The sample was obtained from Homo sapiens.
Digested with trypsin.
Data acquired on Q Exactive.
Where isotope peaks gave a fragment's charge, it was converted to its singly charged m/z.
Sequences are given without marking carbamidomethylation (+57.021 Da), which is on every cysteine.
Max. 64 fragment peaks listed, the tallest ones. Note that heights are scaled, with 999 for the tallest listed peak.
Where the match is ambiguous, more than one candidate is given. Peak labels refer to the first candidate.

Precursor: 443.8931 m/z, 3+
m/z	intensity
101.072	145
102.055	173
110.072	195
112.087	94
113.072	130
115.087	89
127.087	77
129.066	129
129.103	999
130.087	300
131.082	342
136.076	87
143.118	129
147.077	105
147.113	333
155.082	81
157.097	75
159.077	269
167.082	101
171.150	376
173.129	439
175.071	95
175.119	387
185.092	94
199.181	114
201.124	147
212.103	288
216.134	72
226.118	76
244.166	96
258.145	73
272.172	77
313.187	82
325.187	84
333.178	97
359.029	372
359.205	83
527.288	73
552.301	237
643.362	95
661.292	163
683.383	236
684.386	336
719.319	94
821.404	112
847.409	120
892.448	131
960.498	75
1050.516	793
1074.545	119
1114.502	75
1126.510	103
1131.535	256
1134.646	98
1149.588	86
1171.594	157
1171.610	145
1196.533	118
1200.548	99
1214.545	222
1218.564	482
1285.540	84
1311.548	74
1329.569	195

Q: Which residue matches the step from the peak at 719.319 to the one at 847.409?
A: The peaks are 128.090 apart, matching lysine (K) with residue mass 128.095.

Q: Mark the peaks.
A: 147.113 (y1+ +K), 333.178 (y3+ +GE), 719.319 (y6+ +QEE), 847.409 (y7+ +K), 960.498 (y8+ +L), 1074.545 (y9+ +N), 1171.594 (y10+ +P), 159.077 (b2+ +AS), 129.103 (y1-H2O+), 130.087 (y1-NH3+), 258.145 (y2-H2O+), 131.082 (a2+), 101.072 (Imm-Q), 102.055 (Imm-E)

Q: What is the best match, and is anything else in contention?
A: ASPNLKQEEGEK (near certain)

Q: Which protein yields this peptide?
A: Transcriptional-regulating factor 1 (TRERF1, Q96PN7), residues 539 to 550.